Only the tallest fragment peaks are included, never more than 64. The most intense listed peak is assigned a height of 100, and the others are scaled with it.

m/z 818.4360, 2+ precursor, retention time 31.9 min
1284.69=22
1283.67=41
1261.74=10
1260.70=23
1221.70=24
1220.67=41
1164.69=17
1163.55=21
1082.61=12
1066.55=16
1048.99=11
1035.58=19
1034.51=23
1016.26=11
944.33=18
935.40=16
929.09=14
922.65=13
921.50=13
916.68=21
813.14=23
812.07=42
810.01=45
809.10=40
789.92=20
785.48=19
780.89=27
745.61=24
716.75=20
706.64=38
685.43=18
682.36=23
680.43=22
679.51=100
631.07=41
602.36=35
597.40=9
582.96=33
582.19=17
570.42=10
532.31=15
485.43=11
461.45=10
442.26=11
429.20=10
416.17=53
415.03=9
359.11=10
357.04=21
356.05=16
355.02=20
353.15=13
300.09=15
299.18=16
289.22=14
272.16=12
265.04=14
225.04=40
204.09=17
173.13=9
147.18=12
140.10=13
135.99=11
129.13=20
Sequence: VRSQVDHVIWPDGK
Confidence in the match: 99%
Alternative assignments: none close
Intensity explained: 27% | Cleavages seen: 7 of 13
Ions assigned: 129.13 y1-H2O; 147.18 y1; 204.09 y2; 416.17 y4; 461.45 b8 2+; 570.42 b5; 602.36 y5; 685.43 b6; 745.61 b13 2+; 809.10 prec-H2O 2+; 921.50 b8; 1034.51 b9; 1035.58 b9 iso1; 1066.55 y9; 1220.67 b10; 1221.70 b10 iso1

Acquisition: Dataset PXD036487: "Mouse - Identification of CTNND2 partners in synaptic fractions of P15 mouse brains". This sample is of Mus musculus origin. The sample: strain: Swiss; material: brain synaptic membrane fraction; time: postnatal day 15. Proteolysis: trypsin. The instrument was Orbitrap Fusion, and the fragmentation method was HCD. Fragments were measured at unit resolution, so match them within 0.5 m/z.